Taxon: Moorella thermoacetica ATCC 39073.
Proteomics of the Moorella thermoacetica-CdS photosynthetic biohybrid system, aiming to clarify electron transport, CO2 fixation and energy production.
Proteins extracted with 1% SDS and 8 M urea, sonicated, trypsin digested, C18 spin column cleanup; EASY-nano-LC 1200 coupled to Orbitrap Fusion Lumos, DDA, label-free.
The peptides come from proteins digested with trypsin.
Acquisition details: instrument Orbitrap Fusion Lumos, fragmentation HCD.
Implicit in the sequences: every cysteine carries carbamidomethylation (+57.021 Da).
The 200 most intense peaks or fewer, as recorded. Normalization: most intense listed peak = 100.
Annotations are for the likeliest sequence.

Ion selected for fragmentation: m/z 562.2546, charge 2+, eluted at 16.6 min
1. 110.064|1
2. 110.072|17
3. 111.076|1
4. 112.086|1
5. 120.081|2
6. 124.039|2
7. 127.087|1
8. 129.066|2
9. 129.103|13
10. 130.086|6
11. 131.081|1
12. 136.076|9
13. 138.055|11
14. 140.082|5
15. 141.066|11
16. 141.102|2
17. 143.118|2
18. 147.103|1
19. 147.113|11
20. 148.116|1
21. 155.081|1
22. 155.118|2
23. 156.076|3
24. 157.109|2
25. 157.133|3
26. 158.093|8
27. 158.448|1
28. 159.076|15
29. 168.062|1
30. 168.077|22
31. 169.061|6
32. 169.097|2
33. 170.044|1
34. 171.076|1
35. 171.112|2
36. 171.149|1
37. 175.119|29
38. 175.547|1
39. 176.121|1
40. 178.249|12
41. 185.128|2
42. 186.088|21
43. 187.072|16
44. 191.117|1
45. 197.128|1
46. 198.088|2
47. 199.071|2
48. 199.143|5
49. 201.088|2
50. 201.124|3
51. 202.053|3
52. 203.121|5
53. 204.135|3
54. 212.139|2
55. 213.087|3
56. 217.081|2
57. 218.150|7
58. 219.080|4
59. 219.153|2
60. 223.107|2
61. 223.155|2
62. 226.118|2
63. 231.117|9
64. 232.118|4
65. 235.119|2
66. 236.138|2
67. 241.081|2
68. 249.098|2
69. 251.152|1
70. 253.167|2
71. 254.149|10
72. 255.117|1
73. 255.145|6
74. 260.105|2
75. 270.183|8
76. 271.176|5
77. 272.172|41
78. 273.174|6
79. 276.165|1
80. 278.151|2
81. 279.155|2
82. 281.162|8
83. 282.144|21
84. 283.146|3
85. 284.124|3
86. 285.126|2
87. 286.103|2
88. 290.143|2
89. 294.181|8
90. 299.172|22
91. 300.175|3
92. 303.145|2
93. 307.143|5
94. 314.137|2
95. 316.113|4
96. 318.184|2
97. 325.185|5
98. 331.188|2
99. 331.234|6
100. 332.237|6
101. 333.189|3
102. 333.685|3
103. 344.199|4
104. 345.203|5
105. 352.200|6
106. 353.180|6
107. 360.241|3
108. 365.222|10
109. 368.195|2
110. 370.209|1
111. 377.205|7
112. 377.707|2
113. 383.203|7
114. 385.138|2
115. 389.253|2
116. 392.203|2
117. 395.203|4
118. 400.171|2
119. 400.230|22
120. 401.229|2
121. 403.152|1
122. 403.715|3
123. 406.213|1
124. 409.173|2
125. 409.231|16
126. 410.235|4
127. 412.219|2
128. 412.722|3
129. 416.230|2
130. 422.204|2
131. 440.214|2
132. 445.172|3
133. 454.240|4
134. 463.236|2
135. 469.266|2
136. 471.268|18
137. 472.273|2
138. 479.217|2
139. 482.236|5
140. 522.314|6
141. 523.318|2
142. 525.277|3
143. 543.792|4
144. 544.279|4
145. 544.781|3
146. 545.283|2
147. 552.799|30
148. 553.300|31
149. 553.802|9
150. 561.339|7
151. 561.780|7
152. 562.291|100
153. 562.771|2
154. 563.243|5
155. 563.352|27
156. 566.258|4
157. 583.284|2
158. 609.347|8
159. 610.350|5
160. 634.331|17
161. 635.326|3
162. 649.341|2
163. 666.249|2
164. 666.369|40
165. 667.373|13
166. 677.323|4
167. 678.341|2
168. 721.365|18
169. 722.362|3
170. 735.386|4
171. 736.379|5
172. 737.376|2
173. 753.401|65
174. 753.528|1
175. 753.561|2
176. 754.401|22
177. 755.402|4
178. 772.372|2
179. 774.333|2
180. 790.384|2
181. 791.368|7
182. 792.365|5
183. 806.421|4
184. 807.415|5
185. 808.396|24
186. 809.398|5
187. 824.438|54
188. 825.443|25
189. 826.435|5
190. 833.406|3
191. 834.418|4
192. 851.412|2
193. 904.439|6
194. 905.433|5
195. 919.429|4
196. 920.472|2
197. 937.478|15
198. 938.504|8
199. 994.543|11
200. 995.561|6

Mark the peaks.
y1: 175.119
y3: 400.230
y4: 471.268
y5: 634.331
y6: 721.365
y7: 808.396
b2: 187.072
b3: 316.113
y1-H2O: 157.109
y1-NH3: 158.093
y3-NH3: 383.203
y4-NH3: 454.240
y7-H2O: 790.384
y7-NH3: 791.368
y8-H2O: 919.429
b2-H2O: 169.061
b4-H2O: 385.138
a2: 159.076
SSYA internal: 409.173
imm R-NH3: 112.086
imm Y: 136.076
y1 iso1: 176.121
y4 iso1: 472.273
y6 iso1: 722.362
y7-NH3 iso1: 792.365
y7 iso1: 809.398

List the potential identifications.
GEESSYAPQR
Confidence in the match: confident
Alternatives: nothing close

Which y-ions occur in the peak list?
y1, y3, y4, y5, y6 and y7.

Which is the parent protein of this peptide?
Copper-sensing transcriptional repressor CsoR (Moth_1674, Q2RHW3), residues 6 to 15.

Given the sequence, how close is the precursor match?
The theoretical value, m/z 562.2544, yields a relative error of +0.4 ppm.

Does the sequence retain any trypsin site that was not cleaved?
Count: 0.